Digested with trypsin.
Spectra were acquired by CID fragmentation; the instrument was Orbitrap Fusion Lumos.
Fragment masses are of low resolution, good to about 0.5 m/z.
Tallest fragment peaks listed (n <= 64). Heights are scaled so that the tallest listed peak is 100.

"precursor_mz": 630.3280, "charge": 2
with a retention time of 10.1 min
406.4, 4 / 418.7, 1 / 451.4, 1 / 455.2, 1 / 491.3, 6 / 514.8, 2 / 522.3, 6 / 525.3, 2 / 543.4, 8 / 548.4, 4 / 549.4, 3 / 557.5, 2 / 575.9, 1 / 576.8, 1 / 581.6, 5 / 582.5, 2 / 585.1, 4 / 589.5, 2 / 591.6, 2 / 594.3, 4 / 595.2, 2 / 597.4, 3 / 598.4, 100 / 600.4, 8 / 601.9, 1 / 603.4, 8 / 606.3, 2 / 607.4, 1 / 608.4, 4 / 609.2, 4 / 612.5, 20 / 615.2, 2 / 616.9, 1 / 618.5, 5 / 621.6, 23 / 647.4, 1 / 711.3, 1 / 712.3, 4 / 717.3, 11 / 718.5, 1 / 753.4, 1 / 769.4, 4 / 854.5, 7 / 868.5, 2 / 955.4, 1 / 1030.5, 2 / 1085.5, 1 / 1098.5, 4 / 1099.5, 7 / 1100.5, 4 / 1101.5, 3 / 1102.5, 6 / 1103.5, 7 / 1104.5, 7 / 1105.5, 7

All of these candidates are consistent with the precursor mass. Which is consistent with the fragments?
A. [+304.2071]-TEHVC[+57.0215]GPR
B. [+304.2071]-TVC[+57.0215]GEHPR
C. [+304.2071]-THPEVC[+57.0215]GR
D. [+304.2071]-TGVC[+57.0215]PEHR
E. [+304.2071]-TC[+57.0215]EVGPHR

Answer: C ([+304.2071]-THPEVC[+57.0215]GR). Match counts for b and y ions: 4 for A, 5 for B, 9 for C, 4 for D and 4 for E.

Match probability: 0.99
Explained peaks: {"491.3": "y4", "717.3": "y6", "854.5": "y7", "406.4": "b1", "543.4": "b2", "769.4": "b4", "603.4": "y5-NH3", "525.3": "b2-H2O", "612.5": "a3", "621.6": "prec-H2O^2", "718.5": "y6 iso1"}